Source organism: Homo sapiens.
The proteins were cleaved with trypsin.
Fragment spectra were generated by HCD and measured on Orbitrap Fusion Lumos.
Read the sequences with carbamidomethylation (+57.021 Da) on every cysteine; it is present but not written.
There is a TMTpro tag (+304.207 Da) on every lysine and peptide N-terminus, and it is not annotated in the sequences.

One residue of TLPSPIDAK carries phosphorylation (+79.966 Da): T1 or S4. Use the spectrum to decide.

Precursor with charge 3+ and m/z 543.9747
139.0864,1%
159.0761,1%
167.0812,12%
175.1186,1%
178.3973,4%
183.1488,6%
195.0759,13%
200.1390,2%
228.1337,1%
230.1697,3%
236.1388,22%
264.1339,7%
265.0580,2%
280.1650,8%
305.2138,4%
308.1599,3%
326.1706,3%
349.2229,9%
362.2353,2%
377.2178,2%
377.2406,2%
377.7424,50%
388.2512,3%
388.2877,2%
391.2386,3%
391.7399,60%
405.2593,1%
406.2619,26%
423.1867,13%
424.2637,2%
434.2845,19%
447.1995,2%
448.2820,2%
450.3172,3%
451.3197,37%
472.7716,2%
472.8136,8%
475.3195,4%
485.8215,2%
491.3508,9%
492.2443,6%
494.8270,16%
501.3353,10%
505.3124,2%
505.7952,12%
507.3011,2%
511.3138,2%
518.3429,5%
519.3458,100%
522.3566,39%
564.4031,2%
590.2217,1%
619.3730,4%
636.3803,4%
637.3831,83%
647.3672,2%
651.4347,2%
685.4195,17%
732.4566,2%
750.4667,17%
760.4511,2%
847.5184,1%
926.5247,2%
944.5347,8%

b1 at 406.2619 and b2 at 519.3458 will fit S4 but will not fit T1. TLPS(+79.97)PIDAK, modified at S4.

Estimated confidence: secure, 99%
Fragment matches:
| m/z | ion |
|---|---|
| 519.35 | b2 |
| 637.38 | y3 |
| 522.36 | y2 |
| 451.32 | y1 |
| 406.26 | b1 |
| 750.47 | y4 |
| 685.42 | b4-H3PO4 |
| 501.34 | b2-H2O |
| 491.35 | a2 |
| 305.21 | intact tag |
| 619.37 | y3-H2O |
| 326.17 | PID internal |
| 511.31 | parent-H3PO4^3 |
| 507.30 | y7-H3PO4^2 |
| 732.46 | y4-H2O |
| 424.26 | y5^2 |
| 265.06 | PS(+79.97) internal |
| 590.22 | PS(+79.97)PID internal |
| 847.52 | y5 |